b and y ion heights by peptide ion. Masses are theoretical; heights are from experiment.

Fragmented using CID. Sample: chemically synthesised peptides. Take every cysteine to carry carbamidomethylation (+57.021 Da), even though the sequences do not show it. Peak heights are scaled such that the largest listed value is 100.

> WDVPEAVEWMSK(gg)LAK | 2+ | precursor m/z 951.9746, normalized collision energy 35
(302.114,7)[b2] (331.234,2)[y3] (401.182,5)[b3] (573.372,5)[y4] (627.277,2)[b5] (638.840,2)[y10(2+)] (660.404,13)[y5] (698.314,5)[b6]
(751.887,100)[y12(2+)] (791.444,12)[y6] (797.383,8)[b7] (801.421,45)[y13(2+)] (843.403,2)[b13(2+)] (858.935,2)[y14(2+)] (878.922,3)[b14(2+)] (926.425,7)[b8]
(977.524,18)[y7] (1106.566,28)[y8] (1112.505,2)[b9] (1205.635,12)[y9] (1243.545,3)[b10] (1276.672,9)[y10] (1330.577,1)[b11] (1405.714,2)[y11]
(1502.767,35)[y12] (1572.715,3)[b12] (1685.799,2)[b13] (1756.836,2)[b14]

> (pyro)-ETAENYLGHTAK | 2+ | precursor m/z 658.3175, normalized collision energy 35
(213.087,6)[b2] (218.150,7)[y2] (284.124,11)[b3] (319.198,17)[y3] (395.216,17)[y7(2+)] (413.167,55)[b4] (452.238,19)[y8(2+)] (456.257,14)[y4]
(499.222,7)[b9(2+)] (513.278,79)[y5] (516.759,30)[y9(2+)] (527.210,17)[b5] (549.746,7)[b10(2+)] (552.278,9)[y10(2+)] (585.265,51)[b11(2+)] (602.801,9)[y11(2+)]
(626.362,100)[y6] (690.273,86)[b6] (789.425,41)[y7] (803.357,24)[b7] (860.378,4)[b8] (903.468,31)[y8] (997.437,23)[b9] (1032.511,3)[y9]
(1098.485,17)[b10] (1169.522,40)[b11]

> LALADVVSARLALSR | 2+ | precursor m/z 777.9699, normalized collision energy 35
(262.151,2)[y2] (298.213,3)[b3] (369.250,1)[b4] (375.235,2)[y3] (437.267,2)[y8(2+)] (446.272,4)[y4] (484.277,3)[b5] (486.801,3)[y9(2+)]
(498.795,2)[b10(2+)] (536.335,100)[y10(2+)] (555.338,2)[b11(2+)] (559.356,9)[y5] (583.345,3)[b6] (593.849,4)[y11(2+)] (629.367,4)[y12(2+)] (647.398,1)[b13(2+)]
(682.413,3)[b7] (685.909,8)[y13(2+)] (715.457,1)[y6] (721.428,4)[y14(2+)] (769.445,49)[b8] (873.526,3)[y8] (972.595,2)[y9] (996.584,5)[b10]
(1071.663,1)[y10] (1109.668,3)[b11] (1180.705,4)[b12] (1186.690,1)[y11] (1293.789,5)[b13] (1380.821,8)[b14]

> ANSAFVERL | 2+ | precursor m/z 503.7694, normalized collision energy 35
(186.087,19)[b2] (258.661,1)[y4(2+)] (273.119,13)[b3] (288.203,19)[y2] (332.195,3)[y5(2+)] (344.156,19)[b4] (411.229,8)[y7(2+)] (417.246,41)[y3]
(438.222,62)[b8(2+)] (468.251,7)[y8(2+)] (491.225,24)[b5] (516.314,59)[y4] (590.293,14)[b6] (663.382,100)[y5] (719.336,6)[b7] (734.420,24)[y6]
(821.452,45)[y7] (875.437,9)[b8]

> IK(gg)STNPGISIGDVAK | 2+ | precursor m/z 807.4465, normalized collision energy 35
(317.218,4)[y3] (356.229,14)[b2] (432.245,2)[y4] (443.261,6)[b3] (489.267,13)[y5] (544.309,4)[b4] (602.351,7)[y6] (658.352,27)[b5]
(689.383,40)[y7] (698.875,3)[b13(2+)] (734.394,2)[b14(2+)] (750.904,26)[y14(2+)] (755.405,4)[b6] (812.426,1)[b7] (859.488,7)[y9] (925.510,22)[b8]
(956.541,100)[y10] (1012.542,4)[b9] (1070.584,17)[y11] (1125.626,8)[b10] (1171.632,18)[y12] (1182.648,2)[b11] (1258.664,70)[y13] (1297.675,5)[b12]
(1396.743,4)[b13] (1467.780,4)[b14]

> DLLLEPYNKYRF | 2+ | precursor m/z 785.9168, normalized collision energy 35
(229.118,4)[b2] (322.187,2)[y2] (342.202,19)[b3] (455.286,6)[b4] (485.251,6)[y3] (494.256,15)[y7(2+)] (558.777,3)[y8(2+)] (584.329,5)[b5]
(613.346,4)[y4] (615.319,12)[y9(2+)] (671.861,21)[y10(2+)] (703.377,17)[b11(2+)] (727.389,5)[y5] (728.403,22)[y11(2+)] (890.452,3)[y6] (987.505,100)[y7]
(1116.547,29)[y8] (1229.631,13)[y9] (1342.715,2)[y10]

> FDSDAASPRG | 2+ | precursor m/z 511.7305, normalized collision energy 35
(263.103,39)[b2] (329.193,37)[y3] (350.135,13)[b3] (380.683,4)[y8(2+)] (416.225,98)[y4] (438.196,4)[y9(2+)] (465.162,35)[b4] (474.215,100)[b9(2+)]
(487.262,94)[y5] (536.199,31)[b5] (558.299,39)[y6] (607.236,46)[b6] (673.326,22)[y7] (694.268,17)[b7] (760.358,91)[y8] (875.385,7)[y9]

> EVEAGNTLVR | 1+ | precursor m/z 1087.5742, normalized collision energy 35
(387.271,3)[y3] (488.319,3)[y4] (602.362,2)[y5] (659.383,4)[y6] (701.310,2)[b7] (730.421,100)[y7] (814.394,2)[b8] (859.463,3)[y8]
(958.532,40)[y9]

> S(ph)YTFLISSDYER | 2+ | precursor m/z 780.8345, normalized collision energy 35
(304.162,1)[y2] (331.069,4)[b2] (432.117,7)[b3] (467.225,3)[y3] (579.185,4)[b4] (582.252,7)[y4] (615.804,3)[y10(2+)] (669.284,18)[y5]
(692.269,11)[b5] (756.316,100)[y6] (805.353,8)[b6] (869.400,40)[y7] (892.385,2)[b7] (982.484,22)[y8] (1129.552,9)[y9] (1230.600,5)[y10]

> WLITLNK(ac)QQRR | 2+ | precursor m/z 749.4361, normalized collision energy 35
(300.171,95)[b2] (331.220,6)[y2] (379.225,6)[y5(2+)] (413.255,37)[b3] (436.246,13)[y6(2+)] (456.271,10)[b7(2+)] (459.279,5)[y3] (492.789,15)[y7(2+)]
(514.302,19)[b4] (520.300,4)[b8(2+)] (543.312,30)[y8(2+)] (584.330,13)[b9(2+)] (587.337,8)[y4] (599.854,37)[y9(2+)] (627.386,20)[b5] (656.396,28)[y10(2+)]
(662.380,22)[b10(2+)] (741.429,53)[b6] (757.443,7)[y5] (871.486,19)[y6] (911.535,16)[b7] (984.570,9)[y7] (1039.594,12)[b8] (1085.617,21)[y8]
(1167.652,3)[b9] (1198.702,16)[y9] (1323.753,100)[b10]

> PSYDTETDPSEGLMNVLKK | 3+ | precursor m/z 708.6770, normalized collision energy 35
(244.184,3)[y4(2+)] (275.208,2)[y2] (301.205,1)[y5(2+)] (348.155,2)[b3] (366.725,3)[y6(2+)] (388.292,4)[y3] (423.267,2)[y7(2+)] (451.778,3)[y8(2+)]
(463.182,13)[b4] (487.360,3)[y4] (516.299,4)[y9(2+)] (559.816,8)[y10(2+)] (564.230,3)[b5] (601.403,8)[y5] (608.342,100)[y11(2+)] (665.855,10)[y12(2+)]
(693.273,8)[b6] (716.379,5)[y13(2+)] (732.444,15)[y6] (780.901,12)[y14(2+)] (794.320,4)[b7] (831.424,42)[y15(2+)] (845.528,7)[y7] (888.938,35)[y16(2+)]
(902.549,13)[y8] (909.347,34)[b8] (970.469,66)[y17(2+)] (989.459,5)[b18(2+)] (1006.400,3)[b9] (1013.986,25)[y18(2+)] (1031.592,5)[y9] (1093.432,3)[b10]
(1118.624,4)[y10] (1215.677,10)[y11] (1222.475,2)[b11] (1279.496,2)[b12]

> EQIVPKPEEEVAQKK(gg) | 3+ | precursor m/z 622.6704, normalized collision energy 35
(258.108,3)[b2] (261.156,2)[y1] (294.677,2)[y4(2+)] (344.211,3)[y5(2+)] (371.193,3)[b3] (389.251,4)[y2] (470.261,3)[b4] (473.254,1)[y7(2+)]
(517.309,9)[y3] (567.314,1)[b5] (586.301,2)[y9(2+)] (588.346,25)[y4] (590.298,5)[b10(2+)] (639.832,1)[b11(2+)] (650.349,3)[y10(2+)] (675.351,1)[b12(2+)]
(687.415,4)[y5] (698.875,100)[y11(2+)] (739.380,2)[b13(2+)] (748.409,23)[y12(2+)] (803.428,2)[b14(2+)] (804.951,25)[y13(2+)] (816.457,1)[y6]

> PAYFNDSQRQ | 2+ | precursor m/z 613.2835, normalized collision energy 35
(303.178,17)[y2] (332.160,48)[b3] (431.236,13)[y3] (447.707,6)[y7(2+)] (479.229,17)[b4] (518.268,79)[y4] (529.239,38)[y8(2+)] (540.249,100)[b9(2+)]
(564.757,3)[y9(2+)] (593.272,10)[b5] (633.295,43)[y5] (708.299,39)[b6] (747.338,100)[y6] (795.331,3)[b7] (894.406,96)[y7] (923.389,5)[b8]
(1057.470,90)[y8] (1079.490,31)[b9] (1128.507,19)[y9]

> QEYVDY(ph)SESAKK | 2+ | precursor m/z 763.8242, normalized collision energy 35
(258.108,8)[b2] (275.208,6)[y2] (346.245,6)[y3] (421.172,12)[b3] (433.277,24)[y4] (446.694,12)[y7(2+)] (504.208,13)[y8(2+)] (520.240,8)[b4]
(553.742,26)[y9(2+)] (562.320,8)[y5] (635.267,74)[b5] (649.352,33)[y6] (690.771,23)[b11(2+)] (699.795,38)[y11(2+)] (878.297,6)[b6] (892.381,100)[y7]
(965.329,1)[b7] (1007.408,79)[y8] (1094.371,4)[b8] (1106.477,32)[y9] (1181.403,2)[b9] (1252.441,4)[b10] (1269.540,23)[y10] (1380.536,3)[b11]
(1398.583,1)[y11]